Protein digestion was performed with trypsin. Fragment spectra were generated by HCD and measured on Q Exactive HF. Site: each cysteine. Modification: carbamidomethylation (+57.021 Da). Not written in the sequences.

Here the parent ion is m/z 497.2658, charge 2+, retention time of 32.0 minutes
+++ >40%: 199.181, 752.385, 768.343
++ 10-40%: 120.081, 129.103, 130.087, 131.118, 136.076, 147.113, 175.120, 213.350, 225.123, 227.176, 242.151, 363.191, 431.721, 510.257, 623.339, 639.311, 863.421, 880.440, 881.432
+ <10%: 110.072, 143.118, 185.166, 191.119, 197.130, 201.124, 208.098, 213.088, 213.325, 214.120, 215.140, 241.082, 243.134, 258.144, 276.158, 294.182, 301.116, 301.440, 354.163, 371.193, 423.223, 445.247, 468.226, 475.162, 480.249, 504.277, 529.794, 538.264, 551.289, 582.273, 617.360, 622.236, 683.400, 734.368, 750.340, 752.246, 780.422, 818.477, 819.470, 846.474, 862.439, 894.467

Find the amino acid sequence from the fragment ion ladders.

The uncharged mass of the precursor at m/z 497.2658 (2+) is 992.517 Da.

y ladder, starting at 19.018 for water plus a proton, read from the C-terminus:
y1 147.113: +128.095 = K
y2 276.158: +129.045 = E
y3 363.191: +87.033 = S
y4 510.257: +147.066 = F
y5 623.339: +113.082 = L/I
y6 752.385: +129.046 = E
y7 880.440: +128.055 = Q
How far from the last y ion to MH+? 113.08 = L/I

Starting from a proton (1.007), the b series reads from the N-terminus:
b2 242.151: +241.144 = a gap that fits L/I + Q (order open)
b3 371.193: +129.042 = E

The matched peptide reads LQEIFSEK and has a calculated mass of 992.518 Da. The ladders do not distinguish L from I.

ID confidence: 90%
Other possibilities: IQEIFESK (5%)
Ions assigned (top candidate):
147.113: y1
276.158: y2
363.191: y3
510.257: y4
623.339: y5
752.385: y6
880.440: y7
242.151: b2
371.193: b3
129.103: y1-18
130.087: y1-17
258.144: y2-18
734.368: y6-18
862.439: y7-18
863.421: y7-17
431.721: y7-18^2+
225.123: b2-17
354.163: b3-17
120.081: imm(F)